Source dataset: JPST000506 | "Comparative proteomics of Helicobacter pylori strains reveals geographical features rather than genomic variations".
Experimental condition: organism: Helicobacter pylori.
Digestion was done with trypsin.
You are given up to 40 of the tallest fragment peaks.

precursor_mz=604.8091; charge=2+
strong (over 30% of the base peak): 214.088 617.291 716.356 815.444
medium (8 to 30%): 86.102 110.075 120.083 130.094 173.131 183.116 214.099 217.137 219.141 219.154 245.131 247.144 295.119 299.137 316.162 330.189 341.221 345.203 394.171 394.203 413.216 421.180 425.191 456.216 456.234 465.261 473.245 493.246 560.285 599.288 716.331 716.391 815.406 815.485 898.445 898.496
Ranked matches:
  VFM(+15.99)VVGSPGGSR - 99%
Modifications: oxidation on M3
Chemical formula: C52H85N15O16S
Theoretical neutral mass: 1207.6019 Da
Share of listed intensity explained: 44%
Backbone bonds with an ion: 6 of 11
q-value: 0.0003
Precursor neutral mass: 1207.604 Da
Annotated peaks:
imm. F	120.083
b2	247.144
y5-NH3	456.216
y5	473.245
b4	493.246
y6	560.285
y7-H2O	599.288
y7	617.291
y8	716.356
b8-H2O	815.406
y9	815.444